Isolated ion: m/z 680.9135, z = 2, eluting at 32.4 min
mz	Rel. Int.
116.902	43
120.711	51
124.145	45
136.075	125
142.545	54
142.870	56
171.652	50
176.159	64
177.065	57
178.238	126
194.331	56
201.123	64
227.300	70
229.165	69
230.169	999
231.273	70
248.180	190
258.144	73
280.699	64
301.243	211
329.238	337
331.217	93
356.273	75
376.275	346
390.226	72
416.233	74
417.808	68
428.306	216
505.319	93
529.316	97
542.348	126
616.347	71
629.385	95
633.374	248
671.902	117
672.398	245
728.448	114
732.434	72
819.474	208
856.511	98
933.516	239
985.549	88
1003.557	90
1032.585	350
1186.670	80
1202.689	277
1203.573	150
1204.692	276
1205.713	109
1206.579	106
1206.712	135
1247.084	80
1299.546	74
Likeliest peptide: (tmt)-VVNSVQEK(tmt), probability 99%
Elemental formula: C54[13C]8H107N13[15N]2O18; Precursor mass error: -0.2 ppm; Share of listed intensity explained: 56%; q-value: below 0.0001; Source protein: 5-phosphohydroxy-L-lysine phospho-lyase (PHYKPL, A0ABI7ZHG5); Taxon: Felis catus
Marked peaks: 376.275 is y1, 505.319 is y2, 633.374 is y3, 819.474 is y5, 933.516 is y6, 1032.585 is y7, 329.238 is b1, 428.306 is b2, 542.348 is b3, 629.385 is b4, 728.448 is b5, 856.511 is b6, 985.549 is b7, 616.347 is y3-NH3, 301.243 is a1, 671.902 is prec-H2O²⁺, 672.398 is prec-NH3²⁺, 230.169 is intact tag

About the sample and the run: The sample comes from Felis catus. The sample: material: kidney cortex. Digestion enzyme: trypsin. MS instrument: Orbitrap Fusion Lumos.